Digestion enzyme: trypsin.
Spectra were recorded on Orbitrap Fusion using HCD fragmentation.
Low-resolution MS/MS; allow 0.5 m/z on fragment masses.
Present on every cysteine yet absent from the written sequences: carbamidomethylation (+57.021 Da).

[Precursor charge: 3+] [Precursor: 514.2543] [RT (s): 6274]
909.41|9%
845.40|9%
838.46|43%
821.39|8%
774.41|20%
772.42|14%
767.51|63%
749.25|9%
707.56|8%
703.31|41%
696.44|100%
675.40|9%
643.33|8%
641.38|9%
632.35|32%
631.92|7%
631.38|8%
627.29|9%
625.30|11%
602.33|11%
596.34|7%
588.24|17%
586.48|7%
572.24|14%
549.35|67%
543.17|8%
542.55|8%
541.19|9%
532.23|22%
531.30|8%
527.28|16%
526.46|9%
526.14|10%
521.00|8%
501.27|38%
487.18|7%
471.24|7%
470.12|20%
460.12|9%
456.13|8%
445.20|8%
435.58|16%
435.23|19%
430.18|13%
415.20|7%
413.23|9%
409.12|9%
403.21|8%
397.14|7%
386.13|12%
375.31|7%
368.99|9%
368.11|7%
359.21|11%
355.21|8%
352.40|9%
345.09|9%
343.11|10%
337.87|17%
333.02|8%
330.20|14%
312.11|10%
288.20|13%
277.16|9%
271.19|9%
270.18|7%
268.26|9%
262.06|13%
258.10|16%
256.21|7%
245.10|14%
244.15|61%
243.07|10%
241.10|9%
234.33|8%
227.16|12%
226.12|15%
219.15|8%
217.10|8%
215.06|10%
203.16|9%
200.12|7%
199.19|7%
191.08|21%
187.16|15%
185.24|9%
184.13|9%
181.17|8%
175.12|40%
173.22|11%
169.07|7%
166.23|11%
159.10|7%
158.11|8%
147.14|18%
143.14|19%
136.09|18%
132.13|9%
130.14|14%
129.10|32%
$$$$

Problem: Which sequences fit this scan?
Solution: DKDAAMAAAFNFLR, 99%

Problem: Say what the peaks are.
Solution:
mz,ion
158.11,y1-NH3
175.12,y1
226.12,b2-H2O
244.15,b2
270.18,y2-H2O
271.19,y2-NH3
288.20,y2
352.40,b7^2
359.21,b3
413.23,b4-NH3
430.18,b4
435.23,y3
501.27,b5
521.00,y9^2
531.30,y4-H2O
549.35,y4
627.29,b12^2
632.35,b6
696.44,y5
703.31,b7
767.51,y6
774.41,b8
838.46,y7
845.40,b9